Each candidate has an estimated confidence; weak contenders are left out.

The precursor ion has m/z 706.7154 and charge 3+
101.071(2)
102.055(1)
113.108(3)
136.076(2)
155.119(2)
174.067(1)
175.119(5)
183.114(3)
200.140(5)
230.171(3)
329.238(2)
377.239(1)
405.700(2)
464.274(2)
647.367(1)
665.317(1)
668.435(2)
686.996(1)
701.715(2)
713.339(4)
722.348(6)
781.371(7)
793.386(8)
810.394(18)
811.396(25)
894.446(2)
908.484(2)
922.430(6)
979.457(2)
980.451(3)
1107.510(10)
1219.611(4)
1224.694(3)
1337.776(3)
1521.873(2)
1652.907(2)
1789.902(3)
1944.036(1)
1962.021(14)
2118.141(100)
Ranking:
#1 [TMT6plex]-VLSRPNAQELPSMYQR, highly likely, 90%
Precursor mass error: -0.5 ppm
Bonds covered: 7 of 15
Precursor neutral mass: 2117.124 Da
Order taken from the database: L2-E9, P11-S12
Ions assigned: 175.119 [y1] | 781.371 [y6] | 894.446 [y7] | 1789.902 [y15] | 329.238 [b1] | 1224.694 [b9] | 1337.776 [b10] | 1521.873 [b12] | 1652.907 [b13] | 908.484 [b14^2] | 1944.036 [b15] | 668.435 [b4-17] | 2118.141 [parent] | 101.071 [imm(Q)] | 102.055 [imm(E)] | 136.076 [imm(Y)] | 230.171 [tag ion]

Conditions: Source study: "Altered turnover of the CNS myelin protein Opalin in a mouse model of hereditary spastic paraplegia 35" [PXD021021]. Biological source: Mus musculus. Sample details: material: brain myelin; mixed conditions: wild type and FA2H knockout at 6, 13 and 17 months. Digestion enzyme: trypsin. The peptides were measured on LTQ Orbitrap Velos. Note that fragments of known charge are reported as if singly charged.